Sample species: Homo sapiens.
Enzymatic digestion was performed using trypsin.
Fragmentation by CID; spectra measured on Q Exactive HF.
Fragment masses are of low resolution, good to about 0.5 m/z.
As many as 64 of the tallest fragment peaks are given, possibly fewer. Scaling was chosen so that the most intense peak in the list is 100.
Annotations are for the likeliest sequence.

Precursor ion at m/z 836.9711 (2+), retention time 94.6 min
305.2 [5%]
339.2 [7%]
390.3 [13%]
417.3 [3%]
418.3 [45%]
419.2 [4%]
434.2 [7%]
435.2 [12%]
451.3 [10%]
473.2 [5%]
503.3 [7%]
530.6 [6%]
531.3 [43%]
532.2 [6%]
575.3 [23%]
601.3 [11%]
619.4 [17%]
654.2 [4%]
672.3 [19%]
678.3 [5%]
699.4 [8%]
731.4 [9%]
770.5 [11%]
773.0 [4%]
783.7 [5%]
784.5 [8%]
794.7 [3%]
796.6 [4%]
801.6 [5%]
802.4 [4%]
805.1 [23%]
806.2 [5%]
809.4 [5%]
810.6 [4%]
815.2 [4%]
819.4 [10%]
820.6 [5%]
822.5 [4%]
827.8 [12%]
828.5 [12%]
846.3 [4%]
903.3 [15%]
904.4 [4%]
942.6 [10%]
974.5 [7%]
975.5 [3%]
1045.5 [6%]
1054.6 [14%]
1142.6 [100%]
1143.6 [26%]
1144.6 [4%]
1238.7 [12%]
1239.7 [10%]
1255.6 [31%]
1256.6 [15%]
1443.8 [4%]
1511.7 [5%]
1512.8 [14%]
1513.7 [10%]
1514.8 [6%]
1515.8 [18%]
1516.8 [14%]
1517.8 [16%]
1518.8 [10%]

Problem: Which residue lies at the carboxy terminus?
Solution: R, that is, arginine.

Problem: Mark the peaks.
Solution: 435.2 [y3 +PYR], 678.3 [y6 +GGE], 846.3 [y8 +PA], 903.3 [y9 +G], 974.5 [y10 +A], 1045.5 [y11 +A], 1142.6 [y12 +P], 1255.6 [y13 +L], 418.3 [b1 +[TMTpro]-L], 531.3 [b2 +L], 699.4 [b4 +PA], 770.5 [b5 +A], 1238.7 [b11], 417.3 [y3-H2O], 731.4 [y7-H2O], 619.4 [y13-H2O^2], 809.4 [b6-H2O], 390.3 [a1], 503.3 [a2], 419.2 [b1 M+1], 532.2 [b2 M+1], 904.4 [y9 M+1], 975.5 [y10 M+1], 1143.6 [y12 M+1], 1239.7 [b11 M+1], 1256.6 [y13 M+1]

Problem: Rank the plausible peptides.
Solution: {"[TMTpro]-LLPAAGPAGGEPYR": 0.99}

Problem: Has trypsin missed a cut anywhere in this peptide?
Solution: No missed cleavages.

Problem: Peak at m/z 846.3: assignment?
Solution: m/z 846.3: y8, the last 8 residues (PAGGEPYR), charge 1+.